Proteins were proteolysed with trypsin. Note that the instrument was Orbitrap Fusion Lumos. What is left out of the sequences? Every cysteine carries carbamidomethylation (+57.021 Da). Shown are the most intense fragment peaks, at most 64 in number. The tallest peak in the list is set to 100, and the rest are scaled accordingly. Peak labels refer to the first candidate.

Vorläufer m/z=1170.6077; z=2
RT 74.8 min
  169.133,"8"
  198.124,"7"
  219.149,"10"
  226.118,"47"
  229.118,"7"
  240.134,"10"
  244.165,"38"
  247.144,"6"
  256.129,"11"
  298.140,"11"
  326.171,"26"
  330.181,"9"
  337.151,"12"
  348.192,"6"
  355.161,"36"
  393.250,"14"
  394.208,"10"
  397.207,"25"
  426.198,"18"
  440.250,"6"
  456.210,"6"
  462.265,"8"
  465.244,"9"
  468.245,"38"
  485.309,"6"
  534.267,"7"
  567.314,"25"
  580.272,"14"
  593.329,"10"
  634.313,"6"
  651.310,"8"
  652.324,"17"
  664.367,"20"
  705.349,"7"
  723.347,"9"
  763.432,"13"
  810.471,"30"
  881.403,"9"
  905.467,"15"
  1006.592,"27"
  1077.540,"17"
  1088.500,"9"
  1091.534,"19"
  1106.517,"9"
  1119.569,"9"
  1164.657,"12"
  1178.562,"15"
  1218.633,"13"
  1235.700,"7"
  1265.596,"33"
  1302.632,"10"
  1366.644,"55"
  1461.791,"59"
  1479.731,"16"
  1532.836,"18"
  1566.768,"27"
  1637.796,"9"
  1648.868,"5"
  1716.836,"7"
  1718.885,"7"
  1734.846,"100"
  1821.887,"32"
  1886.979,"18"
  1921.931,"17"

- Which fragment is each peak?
  244.17 (y2 +PK) | 485.31 (y5 +AAV) | 810.47 (y8 +PVE) | 1006.59 (y10 +PV) | 1164.66 (y12 +SA) | 1235.70 (y13 +A) | 1461.79 (y15 +PE) | 1532.84 (y16 +A) | 1718.89 (y18 +AD) | 1886.98 (y20 +PA) | 229.12 (b2 +VE) | 326.17 (b3 +P) | 240.13 (int(PAA)) | 256.13 (int(SAP)) | 298.14 (int(APE)) | 337.15 (int(EPQ-H2O)) | 355.16 (int(EPQ)) | 393.25 (int(PVPV)) | 394.21 (int(PQPA)) | 397.21 (int(PVEA)) | 426.20 (int(PAADA)) | 456.21 (int(PEASA)) | 465.24 (int(PQPAA)) | 468.25 (int(PVEAA)) | 567.31 (int(PVEAAV)) | 580.27 (int(PQPAAD)) | 593.33 (int(PVPVEA))

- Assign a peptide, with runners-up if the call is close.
  #1 VEPQPAADAPEASAPVPVEAAVPK (0.99)
Probably co-isolated: FVTATSPASLTSSGESLNESTVR/2 at m/z 1171.08, with 247.14 (b2) | 348.19 (b3) | 462.27 (y4) | 705.35 (y6) | 905.47 (y8) | 1091.53 (y10) | 1178.56 (y11) | 1265.60 (y12) | 1366.64 (y13) | 1479.73 (y14) | 1566.77 (y15) | 1637.80 (y16) | 1734.85 (y17) | 1821.89 (y18)